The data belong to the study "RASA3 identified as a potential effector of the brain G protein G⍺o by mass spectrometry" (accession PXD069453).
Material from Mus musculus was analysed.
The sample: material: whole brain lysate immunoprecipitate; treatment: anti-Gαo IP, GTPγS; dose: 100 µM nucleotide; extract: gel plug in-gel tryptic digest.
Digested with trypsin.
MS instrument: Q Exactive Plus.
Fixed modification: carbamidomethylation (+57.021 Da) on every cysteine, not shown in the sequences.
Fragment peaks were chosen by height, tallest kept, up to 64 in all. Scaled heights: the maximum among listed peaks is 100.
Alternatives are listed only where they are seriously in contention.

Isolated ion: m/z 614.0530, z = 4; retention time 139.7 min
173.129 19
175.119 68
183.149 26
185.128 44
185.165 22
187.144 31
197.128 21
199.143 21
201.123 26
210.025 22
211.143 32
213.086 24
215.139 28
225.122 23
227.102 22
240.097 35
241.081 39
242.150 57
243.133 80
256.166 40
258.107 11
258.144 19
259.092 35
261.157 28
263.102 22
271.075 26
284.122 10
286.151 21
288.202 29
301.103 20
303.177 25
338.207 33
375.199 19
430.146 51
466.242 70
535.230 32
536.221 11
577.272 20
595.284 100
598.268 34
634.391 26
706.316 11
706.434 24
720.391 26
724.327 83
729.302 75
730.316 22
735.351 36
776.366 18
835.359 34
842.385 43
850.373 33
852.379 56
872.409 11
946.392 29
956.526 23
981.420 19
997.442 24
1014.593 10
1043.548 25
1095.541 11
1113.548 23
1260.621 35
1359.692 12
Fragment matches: y1 = 175.119 | b2-NH3 = 225.122 | b2 = 242.150 | y2-NH3 = 286.151 | y2 = 303.177 | y3 = 466.242 | y4-H2O = 577.272 | y4 = 595.284 | y5-H2O = 706.316 | y5 = 724.327 | y6-NH3 = 835.359 | y6 = 852.379 | y7 = 981.420 | b9-H2O = 1095.541 | b9 = 1113.548 | b10 = 1260.621 | b11 = 1359.692
Best match: LQQLFNHTMFVLEQEEYQR
ID confidence: 99%
PTMs: none; Formula: C110H165N29O33S; Calculated mass: 2452.1845 Da; Precursor mass error: -0.7 ppm; Share of listed intensity explained: 33%; Backbone bonds with an ion: 11 of 18; Protein match: Myosin-14 (Myh14, Q6URW6); Location: 506-524; Precursor neutral mass: 2452.183 Da; Order not shown by the fragments: L1-Q2, Q3-M9